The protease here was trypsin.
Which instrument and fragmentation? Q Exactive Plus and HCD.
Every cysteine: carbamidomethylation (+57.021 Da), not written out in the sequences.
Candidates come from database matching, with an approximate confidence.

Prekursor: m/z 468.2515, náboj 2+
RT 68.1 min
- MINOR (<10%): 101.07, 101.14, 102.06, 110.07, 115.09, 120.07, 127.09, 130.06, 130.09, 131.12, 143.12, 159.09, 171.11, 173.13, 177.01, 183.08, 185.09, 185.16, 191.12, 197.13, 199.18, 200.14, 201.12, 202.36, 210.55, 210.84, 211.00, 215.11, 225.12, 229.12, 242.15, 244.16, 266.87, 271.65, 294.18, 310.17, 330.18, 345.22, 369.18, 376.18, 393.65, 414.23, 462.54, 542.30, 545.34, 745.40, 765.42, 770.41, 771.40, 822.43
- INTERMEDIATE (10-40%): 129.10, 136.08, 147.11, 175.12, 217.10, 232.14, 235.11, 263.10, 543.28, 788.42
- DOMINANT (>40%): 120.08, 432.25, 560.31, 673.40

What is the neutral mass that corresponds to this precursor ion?
By the relation M = (m/z − 1.00728) × 2, M is 934.488 Da.

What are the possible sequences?
FDLQSIGR, probability 99%

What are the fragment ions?
101.07	Imm-Q
120.08	Imm-F
143.12	int. IG-CO
171.11	int. IG
173.13	int. SI-CO
175.12	y1
201.12	int. SI
215.11	y2-NH3
229.12	int. DL
232.14	y2
235.11	a2
242.15	int. LQ
263.10	b2
271.65	y5-H2O++
345.22	y3
376.18	b3
432.25	y4
542.30	y5-H2O
543.28	y5-NH3
560.31	y5
673.40	y6
770.41	y7-H2O
771.40	y7-NH3
788.42	y7

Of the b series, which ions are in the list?
b2 and b3.

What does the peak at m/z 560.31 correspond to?
At m/z 560.31: y5, corresponding to the last 5 residues (QSIGR), charge 1+.

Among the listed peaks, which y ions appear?
y1, y2, y3, y4, y5, y6 and y7.

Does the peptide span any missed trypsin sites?
No missed cleavages.